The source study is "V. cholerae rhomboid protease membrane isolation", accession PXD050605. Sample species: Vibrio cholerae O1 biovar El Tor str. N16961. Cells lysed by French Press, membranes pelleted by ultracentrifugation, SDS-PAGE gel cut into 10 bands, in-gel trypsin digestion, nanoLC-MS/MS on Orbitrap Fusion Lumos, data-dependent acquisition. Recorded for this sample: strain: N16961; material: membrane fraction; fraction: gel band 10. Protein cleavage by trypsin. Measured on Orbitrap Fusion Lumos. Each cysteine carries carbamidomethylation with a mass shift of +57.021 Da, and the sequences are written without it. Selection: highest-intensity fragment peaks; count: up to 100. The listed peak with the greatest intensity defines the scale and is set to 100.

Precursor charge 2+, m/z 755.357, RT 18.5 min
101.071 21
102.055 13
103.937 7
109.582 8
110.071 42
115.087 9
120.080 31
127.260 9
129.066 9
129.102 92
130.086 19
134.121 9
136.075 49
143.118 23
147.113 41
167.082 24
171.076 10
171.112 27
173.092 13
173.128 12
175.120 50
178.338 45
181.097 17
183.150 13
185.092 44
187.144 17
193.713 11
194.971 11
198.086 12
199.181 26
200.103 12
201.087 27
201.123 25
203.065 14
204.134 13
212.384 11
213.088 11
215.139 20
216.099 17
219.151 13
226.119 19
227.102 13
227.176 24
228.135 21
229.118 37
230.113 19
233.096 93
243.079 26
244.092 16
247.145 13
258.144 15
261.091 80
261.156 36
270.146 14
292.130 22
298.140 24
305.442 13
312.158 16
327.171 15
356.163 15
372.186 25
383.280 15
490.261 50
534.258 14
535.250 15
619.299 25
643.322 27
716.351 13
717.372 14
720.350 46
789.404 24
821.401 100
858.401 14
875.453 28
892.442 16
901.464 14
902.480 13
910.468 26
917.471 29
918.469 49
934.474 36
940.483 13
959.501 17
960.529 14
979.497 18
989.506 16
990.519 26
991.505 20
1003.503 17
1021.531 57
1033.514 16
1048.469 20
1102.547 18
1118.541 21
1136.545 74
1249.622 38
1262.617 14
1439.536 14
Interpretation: EMIDSLTTETQNK, 0.99
Modified residues: none | Formula: C61H104N16O26S | Intensity explained: 40% | Backbone bonds with an ion: 10 of 12 | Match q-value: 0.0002 | Protein: Methyl-accepting chemotaxis protein (VC_A0268, Q9KMQ2) | Organism: Vibrio cholerae | Order not fixed by the main ion series: E1-M2, T10-Q11
Interpreted peaks: 101.071 imm. Q, 102.055 a1, 129.102 y1-H2O, 130.086 y1-NH3, 147.113 y1, 233.096 a2, 243.079 b2-H2O, 261.091 b2, 261.156 y2, 356.163 b3-H2O, 372.186 y3-NH3, 490.261 y4, 619.299 y5, 720.350 y6, 821.401 y7, 917.471 y8-NH3, 934.474 y8, 1003.503 y9-H2O, 1021.531 y9, 1118.541 y10-H2O, 1136.545 y10, 1249.622 y11